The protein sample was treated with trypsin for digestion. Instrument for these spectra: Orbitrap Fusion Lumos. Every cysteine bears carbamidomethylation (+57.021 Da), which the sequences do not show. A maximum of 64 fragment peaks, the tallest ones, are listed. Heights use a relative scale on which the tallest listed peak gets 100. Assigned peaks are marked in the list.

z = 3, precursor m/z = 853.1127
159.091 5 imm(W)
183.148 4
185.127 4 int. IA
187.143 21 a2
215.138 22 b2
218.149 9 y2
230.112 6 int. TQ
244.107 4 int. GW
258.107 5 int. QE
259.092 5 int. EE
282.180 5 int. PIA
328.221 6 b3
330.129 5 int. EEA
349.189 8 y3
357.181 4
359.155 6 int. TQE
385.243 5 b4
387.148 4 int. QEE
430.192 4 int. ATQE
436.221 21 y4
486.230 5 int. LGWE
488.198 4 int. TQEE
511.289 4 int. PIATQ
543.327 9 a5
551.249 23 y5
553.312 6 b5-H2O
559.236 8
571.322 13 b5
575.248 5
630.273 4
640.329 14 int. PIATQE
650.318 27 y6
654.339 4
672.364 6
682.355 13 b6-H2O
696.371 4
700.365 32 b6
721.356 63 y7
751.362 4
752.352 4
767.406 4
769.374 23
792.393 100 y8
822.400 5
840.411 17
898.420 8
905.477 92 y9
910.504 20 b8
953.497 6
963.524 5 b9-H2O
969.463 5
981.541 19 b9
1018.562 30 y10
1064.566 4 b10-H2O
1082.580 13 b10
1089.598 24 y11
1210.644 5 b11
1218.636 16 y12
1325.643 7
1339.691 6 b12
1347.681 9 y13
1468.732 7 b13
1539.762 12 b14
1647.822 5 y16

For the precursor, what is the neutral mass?
Mass (neutral) 2556.316 Da, computed as (m/z − 1.00728) × 3.

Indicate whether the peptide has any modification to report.
No, none.

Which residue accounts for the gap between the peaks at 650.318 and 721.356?
Peak-to-peak difference 71.038; matches alanine (A), residue mass 71.037.

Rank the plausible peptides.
{"TLLGWEPIATQEEAILAAVDSMAK": "99%"}

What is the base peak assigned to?
The peak at m/z 792.393 is the ion y8, which here means the last 8 residues (AAVDSMAK), charge 1+.

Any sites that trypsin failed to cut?
None present.

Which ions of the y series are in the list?
y2, y3, y4, y5, y6, y7, y8, y9, y10, y11, y12, y13 and y16.